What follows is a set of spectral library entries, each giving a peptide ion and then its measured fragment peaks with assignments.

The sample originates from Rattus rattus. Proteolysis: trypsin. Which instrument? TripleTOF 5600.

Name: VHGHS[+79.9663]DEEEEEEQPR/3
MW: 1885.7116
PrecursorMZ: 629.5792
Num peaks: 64
102.05 14
166.06 7
195.08 9
237.13 17
241.08 16
255.14 7
259.09 8
272.17 46 y2
370.12 7
372.66 13 b7-H3PO4++
400.23 32 y3
431.22 7 b4
463.16 7
508.17 6
511.28 7
516.20 10
529.28 58 y4
566.22 13 b10-H3PO4++
590.92 15
615.27 10 b6-H3PO4
640.31 13 y5-H2O
658.32 100 y5
713.25 15 b6
713.25 10
744.31 17 b7-H3PO4
769.35 21 y6-H2O
774.28 14
787.36 88 y6
814.30 12
836.33 7
842.28 8 b7
842.30 30
845.34 7 y14-H3PO4++
873.35 16 b8-H3PO4
873.36 18
898.40 17 y7-H2O
916.41 57 y7
943.33 12
971.32 14
971.33 52 b8
1002.39 37 b9-H3PO4
1009.42 7
1027.44 10 y8-H2O
1045.45 23 y8
1072.39 10
1082.35 11 b9-H2O
1100.36 13 b9
1100.38 52
1131.44 8 b10-H3PO4
1174.47 8 y9
1201.40 11
1211.39 13 b10-H2O
1229.43 43 b10
1259.53 22
1358.46 20 b11
1488.53 7
1552.62 13 y13-H3PO4
1615.59 13 b13
1632.60 6 y13-H2O
1650.62 15 y13
1689.68 9 y14-H3PO4
1788.75 30
1850.70 15
1868.74 43
P(correct): 99%

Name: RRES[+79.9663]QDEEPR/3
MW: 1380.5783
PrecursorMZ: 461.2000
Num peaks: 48
112.09 1 immonium R-NH3
185.10 1
209.03 2
222.08 2
223.08 2
255.14 2 y2-NH3
256.14 3 b4-H3PO4++
272.17 20 y2
281.05 2
283.05 3
295.11 1
296.15 1
297.10 4
341.02 4
355.07 3
369.15 2
371.11 3
397.23 2
401.21 2 y3
414.27 2
417.54 1
425.22 1 b3-NH3
429.09 2
434.55 4
435.20 2
441.16 5
491.20 1 b7++
512.26 1 y4-H2O
530.27 4 y4
639.34 2 b5-H3PO4
645.28 3 y5
737.33 2
754.38 6 b6-H3PO4
755.32 1 y6-H2O
756.29 1
773.35 2 y6
852.34 5 b6
883.39 1 b7-H3PO4
985.41 2
1012.46 10 b8-H3PO4
1082.41 1
1110.41 10 b8
1224.58 1
1265.61 5
1283.62 40
1363.61 7
1381.60 100 parent
1384.78 2
P(correct): 99%